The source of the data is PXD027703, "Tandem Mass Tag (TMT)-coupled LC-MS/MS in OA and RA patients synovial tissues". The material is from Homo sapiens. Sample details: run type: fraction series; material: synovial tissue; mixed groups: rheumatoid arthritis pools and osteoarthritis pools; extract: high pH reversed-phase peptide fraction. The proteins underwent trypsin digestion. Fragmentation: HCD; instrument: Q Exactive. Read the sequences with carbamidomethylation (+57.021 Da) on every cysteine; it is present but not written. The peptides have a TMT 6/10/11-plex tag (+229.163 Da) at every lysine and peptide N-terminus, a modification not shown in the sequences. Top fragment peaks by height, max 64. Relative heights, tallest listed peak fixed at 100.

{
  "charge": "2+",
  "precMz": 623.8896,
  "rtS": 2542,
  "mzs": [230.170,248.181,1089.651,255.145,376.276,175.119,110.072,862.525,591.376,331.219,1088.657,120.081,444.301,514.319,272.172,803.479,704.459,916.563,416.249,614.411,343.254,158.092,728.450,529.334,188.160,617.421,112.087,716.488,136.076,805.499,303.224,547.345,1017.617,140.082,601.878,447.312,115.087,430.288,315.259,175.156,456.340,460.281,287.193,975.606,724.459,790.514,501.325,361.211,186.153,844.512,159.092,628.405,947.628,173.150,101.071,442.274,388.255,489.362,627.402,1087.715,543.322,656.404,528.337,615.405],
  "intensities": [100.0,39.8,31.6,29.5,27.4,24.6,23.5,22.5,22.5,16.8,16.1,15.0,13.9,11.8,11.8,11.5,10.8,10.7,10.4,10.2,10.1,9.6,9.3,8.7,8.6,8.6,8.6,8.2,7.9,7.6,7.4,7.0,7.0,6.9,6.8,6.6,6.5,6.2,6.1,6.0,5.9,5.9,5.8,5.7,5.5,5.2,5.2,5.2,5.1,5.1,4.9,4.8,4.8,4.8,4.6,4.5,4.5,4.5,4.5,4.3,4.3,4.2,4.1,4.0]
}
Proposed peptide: TLFITGLPR, 99%
Calculated monoisotopic mass: 1245.7648 Da
Backbone bonds with an ion: 8 of 8
Organism: Homo sapiens
Matched peaks: 230.170 -> intact tag; 255.145 -> y(2)-NH3; 175.119 -> y(1); 862.525 -> b(6); 591.376 -> b(3); 331.219 -> b(1); 120.081 -> imm(F); 444.301 -> b(2); 272.172 -> y(2); 803.479 -> y(7); 704.459 -> b(4); 916.563 -> y(8); 158.092 -> y(1)-NH3; 112.087 -> imm(R-NH3); 805.499 -> b(5); 303.224 -> a(1); 975.606 -> b(7); 844.512 -> b(6)-H2O; 442.274 -> y(4); 543.322 -> y(5); 656.404 -> y(6)